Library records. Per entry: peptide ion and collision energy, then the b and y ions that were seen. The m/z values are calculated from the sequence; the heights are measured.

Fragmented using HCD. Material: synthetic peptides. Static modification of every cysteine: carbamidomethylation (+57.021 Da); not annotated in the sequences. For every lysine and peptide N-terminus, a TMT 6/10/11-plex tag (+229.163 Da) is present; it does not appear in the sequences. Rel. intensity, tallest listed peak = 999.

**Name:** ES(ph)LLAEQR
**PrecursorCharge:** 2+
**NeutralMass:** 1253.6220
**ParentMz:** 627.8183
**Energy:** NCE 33
(175.1190, 529) "y1"
(303.1775, 999) "y2"
(359.2128, 320) "b1"
(432.2201, 70) "y3"
(503.2572, 210) "y4"
(526.2112, 70) "b2"
(729.4254, 250) "y6"
(752.3793, 180) "b4"
(823.4164, 120) "b5"
(952.4590, 110) "b6"
$$$$

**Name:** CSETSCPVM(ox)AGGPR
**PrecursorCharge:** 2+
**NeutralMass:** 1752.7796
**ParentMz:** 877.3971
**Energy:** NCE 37
(175.1190, 200) "y1"
(272.1717, 60) "y2"
(329.1932, 120) "y3"
(386.2146, 260) "y4"
(390.2009, 639) "b1"
(457.2518, 330) "y5"
(477.2329, 280) "b2"
(480.7231, 60) "y9²⁺"
(606.2755, 589) "b3"
(707.3232, 380) "b4"
(794.3552, 420) "b5"
(800.4083, 180) "y8"
(954.3859, 999) "b6"
(1051.4386, 70) "b7"
(1150.5070, 410) "b8"
(1364.5933, 90) "y13"
$$$$

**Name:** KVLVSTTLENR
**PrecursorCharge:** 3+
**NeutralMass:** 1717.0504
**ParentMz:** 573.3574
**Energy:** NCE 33
(175.1190, 310) "y1"
(289.1619, 939) "y2"
(294.2177, 290) "b1²⁺"
(343.7519, 500) "b2²⁺"
(400.2939, 999) "b3²⁺"
(418.2045, 50) "y3"
(449.8281, 599) "b4²⁺"
(493.3441, 240) "b5²⁺"
(531.2885, 60) "y4"
(543.8680, 240) "b6²⁺"
(587.4281, 50) "b1"
(594.3918, 579) "b7²⁺"
(632.3362, 100) "y5"
(650.9338, 240) "b8²⁺"
(686.4965, 20) "b2"
(715.4551, 460) "b9²⁺"
(733.3839, 90) "y6"
(772.4766, 90) "b10²⁺"
(799.5806, 30) "b3"
(820.4159, 280) "y7"
(898.6490, 20) "b4"
(919.4843, 200) "y8"
(1032.5684, 90) "y9"
(1131.6368, 70) "y10"
(1187.7764, 10) "b7"
$$$$

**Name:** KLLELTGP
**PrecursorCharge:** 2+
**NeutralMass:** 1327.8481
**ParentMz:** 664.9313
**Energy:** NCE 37
(116.0706, 240) "y1"
(173.0921, 290) "y2"
(274.1397, 60) "y3"
(471.8231, 999) "b4²⁺"
(528.3651, 500) "b5²⁺"
(578.8889, 340) "b6²⁺"
(587.4281, 100) "b1"
(607.3997, 230) "b7²⁺"
(700.5121, 60) "b2"
(813.5963, 70) "b3"
(942.6389, 180) "b4"
(1055.7229, 70) "b5"
(1156.7705, 30) "b6"
(1213.7920, 10) "b7"
$$$$

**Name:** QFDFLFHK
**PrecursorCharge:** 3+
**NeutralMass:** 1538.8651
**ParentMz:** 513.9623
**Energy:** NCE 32
(120.0811, 539) "imm F"
(257.1710, 979) "y2²⁺"
(330.7052, 440) "y3²⁺"
(358.2288, 90) "b1"
(376.2757, 759) "y1"
(387.2472, 80) "y4²⁺"
(460.7814, 220) "y5²⁺"
(505.2972, 70) "b2"
(513.3347, 999) "y2"
(582.8056, 40) "b7²⁺"
(620.3242, 879) "b3"
(660.4031, 519) "y3"
(767.3926, 949) "b4"
(773.4871, 50) "y4"
(880.4766, 699) "b5"
(1027.5450, 310) "b6"
$$$$

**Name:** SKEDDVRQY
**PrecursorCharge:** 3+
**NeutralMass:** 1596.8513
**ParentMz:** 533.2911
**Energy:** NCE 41
(182.0812, 50) "y1"
(310.1397, 20) "y2"
(317.2022, 30) "b1"
(337.7337, 30) "b2²⁺"
(402.2550, 220) "b3²⁺"
(459.7685, 200) "b4²⁺"
(466.2408, 20) "y3"
(517.2819, 999) "b5²⁺"
(565.3093, 609) "y4"
(566.8162, 120) "b6²⁺"
(641.3354, 40) "y8²⁺"
(644.8667, 10) "b7²⁺"
(680.3362, 90) "y5"
(795.3632, 30) "y6"
(924.4058, 30) "y7"
(1033.5566, 20) "b5"
$$$$

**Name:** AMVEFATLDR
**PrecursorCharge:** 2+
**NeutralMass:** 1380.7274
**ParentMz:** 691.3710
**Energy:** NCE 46
(175.1190, 999) "y1"
(290.1459, 80) "y2"
(301.2073, 589) "b1"
(403.2299, 40) "y3"
(432.2478, 619) "b2"
(504.2776, 40) "y4"
(531.3162, 390) "b3"
(575.3148, 50) "y5"
(660.3588, 849) "b4"
(722.3832, 120) "y6"
(807.4272, 240) "b5"
(851.4258, 30) "y7"
(878.4644, 90) "b6"
(950.4942, 30) "y8"
(1081.5347, 20) "y9"
$$$$

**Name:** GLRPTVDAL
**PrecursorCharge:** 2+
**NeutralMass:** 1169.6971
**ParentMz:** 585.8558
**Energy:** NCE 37
(132.1019, 50) "y1"
(203.1390, 50) "y2"
(287.1917, 20) "b1"
(377.7423, 40) "b5²⁺"
(400.2757, 30) "b2"
(427.2765, 20) "b6²⁺"
(484.7899, 999) "b7²⁺"
(520.3085, 90) "b8²⁺"
(556.3768, 30) "b3"
(615.3348, 20) "y6"
(853.5457, 10) "b6"
(968.5726, 30) "b7"
(1039.6097, 10) "b8"
$$$$

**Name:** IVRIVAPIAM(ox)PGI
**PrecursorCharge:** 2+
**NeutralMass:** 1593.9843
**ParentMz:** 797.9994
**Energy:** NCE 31
(189.1234, 20) "y2"
(286.1761, 999) "y3"
(343.2543, 30) "b1"
(433.2115, 71) "y4"
(441.3103, 20) "b6²⁺"
(442.3227, 20) "b2"
(489.8367, 20) "b7²⁺"
(546.3787, 61) "b8²⁺"
(581.8973, 333) "b9²⁺"
(598.4238, 10) "b3"
(655.4150, 838) "b10²⁺"
(703.9414, 10) "b11²⁺"
(714.3855, 71) "y7"
(732.4521, 192) "b12²⁺"
(785.4226, 20) "y8"
(810.5763, 71) "b5"
(881.6134, 111) "b6"
(1091.7502, 71) "b8"
(1162.7874, 121) "b9"
(1309.8228, 212) "b10"
$$$$

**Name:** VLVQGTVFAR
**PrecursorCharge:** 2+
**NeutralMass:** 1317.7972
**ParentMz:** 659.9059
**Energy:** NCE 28
(175.1190, 450) "y1"
(246.1561, 50) "y2"
(329.2386, 999) "b1"
(393.2245, 50) "y3"
(442.3227, 500) "b2"
(492.2929, 30) "y4"
(541.3911, 330) "b3"
(593.3406, 30) "y5"
(650.3621, 190) "y6"
(669.4497, 180) "b4"
(726.4711, 40) "b5"
(778.4206, 240) "y7"
(827.5188, 90) "b6"
(877.4890, 210) "y8"
(926.5872, 150) "b7"
(990.5731, 519) "y9"
(1073.6556, 110) "b8"
(1144.6927, 140) "b9"
$$$$

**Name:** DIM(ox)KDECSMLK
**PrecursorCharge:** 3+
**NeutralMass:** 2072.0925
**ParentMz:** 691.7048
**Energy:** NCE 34
(345.1971, 864) "b1"
(376.2757, 999) "y1"
(458.2812, 351) "b2"
(489.3598, 540) "y2"
(539.3044, 513) "b5²⁺"
(603.8257, 162) "b6²⁺"
(620.4003, 297) "y3"
(707.4323, 405) "y4"
(727.3570, 135) "b8²⁺"
(734.8989, 270) "y8²⁺"
(792.8773, 108) "b9²⁺"
(849.4193, 108) "b10²⁺"
(864.9586, 162) "y10²⁺"
(867.4630, 378) "y5"
(996.5056, 486) "y6"
(1111.5325, 135) "y7"
$$$$